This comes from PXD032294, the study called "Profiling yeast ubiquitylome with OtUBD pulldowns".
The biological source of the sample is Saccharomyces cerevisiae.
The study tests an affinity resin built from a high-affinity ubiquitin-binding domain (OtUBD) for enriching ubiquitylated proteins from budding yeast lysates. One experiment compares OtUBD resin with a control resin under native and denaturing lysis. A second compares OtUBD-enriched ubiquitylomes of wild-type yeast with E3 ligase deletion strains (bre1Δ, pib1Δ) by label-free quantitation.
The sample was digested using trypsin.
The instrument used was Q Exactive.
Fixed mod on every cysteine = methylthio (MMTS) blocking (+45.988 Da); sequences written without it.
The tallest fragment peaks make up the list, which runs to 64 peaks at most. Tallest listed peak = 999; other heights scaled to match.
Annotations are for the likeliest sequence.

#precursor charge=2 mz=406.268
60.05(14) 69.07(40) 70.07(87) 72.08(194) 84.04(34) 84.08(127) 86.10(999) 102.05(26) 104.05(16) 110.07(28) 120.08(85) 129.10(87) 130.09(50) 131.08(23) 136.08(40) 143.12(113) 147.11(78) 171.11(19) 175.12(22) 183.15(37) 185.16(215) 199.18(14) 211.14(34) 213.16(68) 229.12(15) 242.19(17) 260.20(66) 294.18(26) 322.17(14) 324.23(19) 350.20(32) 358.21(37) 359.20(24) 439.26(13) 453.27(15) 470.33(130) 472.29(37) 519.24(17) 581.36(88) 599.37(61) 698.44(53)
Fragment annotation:
70.07 immonium P
72.08 immonium V
84.04 immonium E-H2O
84.08 immonium K-NH3
86.10 immonium L/I
102.05 immonium E
129.10 y1-H2O
130.09 y1-NH3
147.11 y1
183.15 internal PI-CO
185.16 a2
211.14 internal PI
213.16 b2
229.12 internal VE
242.19 y2-H2O
260.20 y2
324.23 internal PIL
439.26 b4
453.27 internal EPIL
470.33 y4
581.36 y5-H2O
599.37 y5
698.44 y6
Ranked matches:
#1 IVEPILK (weak, 50%)
#2 LVEPLLK (weak, 50%)
I/L variants: identical fragment masses.
Observed mass: 810.521 Da